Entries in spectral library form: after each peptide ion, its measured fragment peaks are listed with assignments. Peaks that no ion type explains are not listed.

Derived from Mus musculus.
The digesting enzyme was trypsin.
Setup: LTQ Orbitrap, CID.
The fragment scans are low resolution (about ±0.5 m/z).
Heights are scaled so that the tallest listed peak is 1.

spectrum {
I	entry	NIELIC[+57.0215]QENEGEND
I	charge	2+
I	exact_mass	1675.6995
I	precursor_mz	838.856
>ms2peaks
[357.1,0.07] b3
[470.1,0.16] b4
[555.2,0.05] a5
[566.2,0.07] b5-NH3
[583.2,0.58] b5
[677.2,0.10] y6
[743.3,0.07] b6
[806.2,0.42] y7
[807.0,0.06] y7 isotope
[829.8,0.07] p-H2O^2+
[854.4,0.04] b7-NH3
[871.3,0.08] b7
[934.3,0.08] y8
[1077.2,0.14] y9-NH3
[1094.2,1.00] y9
[1207.4,0.12] y10
[1243.3,0.06] b10
[1320.4,0.16] y11
[1429.7,0.06] b12
}
Match confidence: confident, 99%